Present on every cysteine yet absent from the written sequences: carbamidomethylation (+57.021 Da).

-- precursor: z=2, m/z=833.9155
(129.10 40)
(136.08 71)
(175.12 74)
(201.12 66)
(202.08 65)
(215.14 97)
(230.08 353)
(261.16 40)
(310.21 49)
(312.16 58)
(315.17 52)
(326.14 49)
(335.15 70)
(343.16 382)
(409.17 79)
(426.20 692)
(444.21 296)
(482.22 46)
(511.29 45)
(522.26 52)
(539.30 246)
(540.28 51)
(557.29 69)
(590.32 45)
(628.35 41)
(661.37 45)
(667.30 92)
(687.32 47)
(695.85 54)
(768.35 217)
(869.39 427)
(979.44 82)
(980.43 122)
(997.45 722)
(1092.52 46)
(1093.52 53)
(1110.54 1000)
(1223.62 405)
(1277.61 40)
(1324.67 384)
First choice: NDLTIIQTTQGFCR, 99%
Modifications: only the fixed ones; Chemical formula: C70H115N21O24S; Theoretical neutral mass: 1665.8145 Da; Precursor mass error: +1.2 ppm; Matched intensity: 84%; Bond coverage: 11 of 13; From protein: Phosphopentomutase (PGM2, Q96G03); Protein positions: 74-87
Peaks accounted for: 175.12 (y1); 202.08 (a2); 215.14 (LT internal); 230.08 (b2); 315.17 (a3); 326.14 (b3-NH3); 335.15 (y2); 343.16 (b3); 426.20 (b4-H2O); 444.21 (b4); 482.22 (y3); 557.29 (b5); 667.30 (y5); 768.35 (y6); 869.39 (y7); 979.44 (y8-H2O); 980.43 (y8-NH3); 997.45 (y8); 1092.52 (y9-H2O); 1093.52 (y9-NH3); 1110.54 (y9); 1223.62 (y10); 1324.67 (y11)

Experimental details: The specimen is from Homo sapiens. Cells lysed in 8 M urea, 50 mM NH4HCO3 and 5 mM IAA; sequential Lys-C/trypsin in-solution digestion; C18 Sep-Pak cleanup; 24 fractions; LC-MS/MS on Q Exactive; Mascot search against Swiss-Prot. Sample details: run type: fraction series; strain: Hep3B; material: cells; health: hepatocellular carcinoma; method: Q Exactive, data-dependent LC-MS/MS; fraction: fraction 8. The experiment used HCD for fragmentation.